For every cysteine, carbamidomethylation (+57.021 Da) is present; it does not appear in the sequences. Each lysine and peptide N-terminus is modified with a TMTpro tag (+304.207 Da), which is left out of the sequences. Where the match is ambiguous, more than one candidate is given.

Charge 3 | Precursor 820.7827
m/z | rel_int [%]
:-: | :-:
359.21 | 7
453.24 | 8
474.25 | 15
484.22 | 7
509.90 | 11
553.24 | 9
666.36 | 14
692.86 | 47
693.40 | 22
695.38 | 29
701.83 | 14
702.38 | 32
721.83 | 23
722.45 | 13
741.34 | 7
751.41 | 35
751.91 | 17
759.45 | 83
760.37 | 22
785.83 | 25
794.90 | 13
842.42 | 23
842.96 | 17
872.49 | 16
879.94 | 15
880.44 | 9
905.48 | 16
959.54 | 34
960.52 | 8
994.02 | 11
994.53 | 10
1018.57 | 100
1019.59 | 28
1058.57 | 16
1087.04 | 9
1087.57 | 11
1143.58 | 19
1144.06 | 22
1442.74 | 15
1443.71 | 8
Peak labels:
mz,ion
1018.57,b7
759.45,y7
692.86,b11-H2O++
751.41,b12++
959.54,y9
702.38,y6
695.38,b4
1019.59,b7 M+1
785.83,b13-H2O++
721.83,y14++
842.42,b14-H2O++
1144.06,b20++
760.37,y7 M+1
872.49,y8
1058.57,y10
905.48,b6
474.25,y4
879.94,b15++
1442.74,y14
701.83,b11++
666.36,b10++
794.90,b13++
509.90,b7++
994.02,b17++
1087.04,b19++
1443.71,y14 M+1
960.52,y9 M+1
453.24,b6++
359.21,y3
741.34,y7-H2O
Likeliest peptide: DGFAPLLPDTAVSLGDLDALR (prob. 99%)
Modified residues: only the fixed ones
Chemical formula: C104[13C]7H179N25[15N]2O35
Precursor mass error: +1.2 ppm
Bond coverage: 13 of 20
Protein match: Aminotransferase HpnO, required for aminobacteriohopanetriol (KY5_7142, A0A291QK13)
Protein positions: 180-200
Protein's organism: Streptomyces formicae

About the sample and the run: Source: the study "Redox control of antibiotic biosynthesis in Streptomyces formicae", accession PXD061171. Sample organism: Streptomyces formicae. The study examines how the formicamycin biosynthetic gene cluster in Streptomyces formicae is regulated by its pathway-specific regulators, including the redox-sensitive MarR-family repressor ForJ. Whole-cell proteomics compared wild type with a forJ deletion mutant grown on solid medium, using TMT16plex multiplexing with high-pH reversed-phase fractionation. Digest: trypsin. Fragmentation by CID; spectra measured on Orbitrap Eclipse. Fragment m/z values are accurate only to about 0.5.